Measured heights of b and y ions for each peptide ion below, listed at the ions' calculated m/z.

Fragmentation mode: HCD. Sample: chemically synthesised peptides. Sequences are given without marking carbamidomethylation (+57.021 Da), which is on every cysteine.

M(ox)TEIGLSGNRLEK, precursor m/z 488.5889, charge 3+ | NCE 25
[
147.113 : 7 "y1+"
249.090 : 17 "b2+"
276.155 : 1 "y2+"
358.706 : 2 "y6++"
378.133 : 6 "b3+"
402.222 : 14 "y7++"
458.764 : 8 "y8++"
487.275 : 100 "y9++"
491.217 : 2 "b4+"
543.817 : 65 "y10++"
548.238 : 2 "b5+"
608.338 : 71 "y11++"
658.862 : 31 "y12++"
716.405 : 5 "y6+"
803.437 : 11 "y7+"
973.543 : 5 "y9+"
]

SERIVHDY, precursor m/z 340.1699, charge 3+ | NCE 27
[
182.081 : 26 "y1+"
187.095 : 3 "b3++"
217.082 : 7 "b2+"
297.108 : 27 "y2+"
361.701 : 9 "b6++"
373.183 : 16 "b3+"
401.714 : 33 "y6++"
419.214 : 20 "b7++"
434.167 : 26 "y3+"
466.235 : 100 "y7++"
486.267 : 8 "b4+"
533.235 : 12 "y4+"
585.336 : 28 "b5+"
646.320 : 4 "y5+"
]

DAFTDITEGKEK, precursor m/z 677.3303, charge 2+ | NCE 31
[
147.113 : 7 "y1+"
187.071 : 36 "b2+"
276.155 : 8 "y2+"
334.140 : 33 "b3+"
402.727 : 2 "y7++"
404.250 : 4 "y3+"
435.187 : 15 "b4+"
460.240 : 5 "y8++"
461.272 : 28 "y4+"
510.764 : 20 "y9++"
550.214 : 12 "b5+"
584.298 : 54 "y10++"
590.314 : 18 "y5+"
619.817 : 10 "y11++"
663.298 : 4 "b6+"
691.362 : 73 "y6+"
764.346 : 2 "b7+"
804.446 : 43 "y7+"
919.473 : 72 "y8+"
1020.521 : 100 "y9+"
1167.589 : 20 "y10+"
]

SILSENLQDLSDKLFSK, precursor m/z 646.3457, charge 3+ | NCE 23
[
201.123 : 34 "b2+"
234.145 : 1 "y2+"
314.207 : 7 "b3+"
401.239 : 1 "b4+"
590.814 : 1 "y10++"
647.356 : 1 "y11++"
704.378 : 5 "y12++"
768.899 : 9 "y13++"
812.415 : 44 "y14++"
868.957 : 100 "y15++"
]

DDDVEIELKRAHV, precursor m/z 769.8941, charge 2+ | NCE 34
[
231.061 : 23 "b2+"
255.145 : 10 "y2+"
326.182 : 5 "y3+"
346.088 : 100 "b3+"
426.756 : 2 "y7++"
445.157 : 21 "b4+"
482.283 : 15 "y4+"
483.298 : 11 "y8++"
547.819 : 11 "y9++"
574.199 : 19 "b5+"
597.354 : 10 "y10++"
610.378 : 15 "y5+"
654.867 : 8 "y11++"
687.283 : 4 "b6+"
711.355 : 12 "b12++"
712.381 : 4 "y12++"
723.462 : 22 "y6+"
816.326 : 2 "b7+"
852.505 : 40 "y7+"
965.589 : 28 "y8+"
1094.632 : 26 "y9+"
1193.700 : 2 "y10+"
1213.606 : 2 "b10+"
1284.643 : 1 "b11+"
1308.727 : 1 "y11+"
]

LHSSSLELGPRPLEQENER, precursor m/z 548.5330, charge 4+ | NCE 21
[
175.119 : 4 "y1+"
251.150 : 4 "b2+"
338.156 : 4 "y5++"
377.690 : 13 "b7++"
418.204 : 22 "y3+"
423.218 : 4 "y10+++"
434.232 : 17 "b8++"
462.743 : 22 "b9++"
479.920 : 17 "y12+++"
512.246 : 13 "b5+"
522.934 : 9 "y13+++"
547.247 : 17 "y4+"
625.330 : 26 "b6+"
634.323 : 100 "y10++"
662.834 : 100 "y11++"
675.306 : 13 "y5+"
719.376 : 61 "y12++"
754.373 : 61 "b7+"
758.910 : 22 "b14++"
783.897 : 9 "y13++"
]

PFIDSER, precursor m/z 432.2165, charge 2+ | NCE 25
[
175.119 : 7 "y1+"
245.128 : 46 "b2+"
358.213 : 4 "b3+"
383.690 : 1 "y6++"
391.194 : 21 "y3+"
473.239 : 4 "b4+"
506.221 : 35 "y4+"
619.305 : 100 "y5+"
766.373 : 68 "y6+"
]

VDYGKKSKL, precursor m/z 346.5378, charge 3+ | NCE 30
[
132.102 : 15 "y1+"
215.103 : 9 "b2+"
260.197 : 13 "y2+"
302.213 : 4 "y5++"
330.724 : 33 "y6++"
347.229 : 18 "y3+"
412.255 : 100 "y7++"
469.769 : 94 "y8++"
475.324 : 34 "y4+"
603.419 : 13 "y5+"
660.440 : 81 "y6+"
]